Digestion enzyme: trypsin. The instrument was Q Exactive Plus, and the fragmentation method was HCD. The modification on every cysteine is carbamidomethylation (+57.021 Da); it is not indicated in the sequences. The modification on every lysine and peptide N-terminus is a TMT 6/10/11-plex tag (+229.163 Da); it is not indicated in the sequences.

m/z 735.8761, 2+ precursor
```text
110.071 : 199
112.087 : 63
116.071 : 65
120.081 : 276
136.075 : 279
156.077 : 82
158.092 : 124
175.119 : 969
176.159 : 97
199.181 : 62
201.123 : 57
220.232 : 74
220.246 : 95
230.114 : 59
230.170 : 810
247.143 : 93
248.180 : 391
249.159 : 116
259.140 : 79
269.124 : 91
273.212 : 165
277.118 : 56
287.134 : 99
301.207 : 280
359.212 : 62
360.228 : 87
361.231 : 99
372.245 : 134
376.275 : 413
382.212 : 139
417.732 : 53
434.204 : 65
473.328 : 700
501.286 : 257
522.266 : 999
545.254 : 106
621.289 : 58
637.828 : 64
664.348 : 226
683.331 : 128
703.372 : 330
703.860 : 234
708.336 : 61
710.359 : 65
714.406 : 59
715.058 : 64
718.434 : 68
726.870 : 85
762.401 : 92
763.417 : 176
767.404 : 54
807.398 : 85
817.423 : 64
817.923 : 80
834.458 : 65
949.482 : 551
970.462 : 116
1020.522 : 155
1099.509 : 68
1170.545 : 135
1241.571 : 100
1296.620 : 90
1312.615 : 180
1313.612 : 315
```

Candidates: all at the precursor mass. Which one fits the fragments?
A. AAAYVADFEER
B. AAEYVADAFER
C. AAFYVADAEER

AAEYVADAFER, listed as B.

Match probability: 0.99
Identified fragments: imm(R-NH3) = 112.087 | imm(F) = 120.081 | imm(Y) = 136.075 | y1-NH3 = 158.092 | y1 = 175.119 | tag ion = 230.170 | a1 = 273.212 | int. FE = 277.118 | y2-NH3 = 287.134 | b1 = 301.207 | b2 = 372.245 | y3-NH3 = 434.204 | b3 = 501.286 | y4 = 522.266 | b4 = 664.348 | y6 = 708.336 | p-H2O 2+ = 726.870 | b5 = 763.417 | y7 = 807.398 | b6 = 834.458 | b7 = 949.482 | y8 = 970.462 | b8 = 1020.522 | y9 = 1099.509 | y10 = 1170.545 | b10 = 1296.620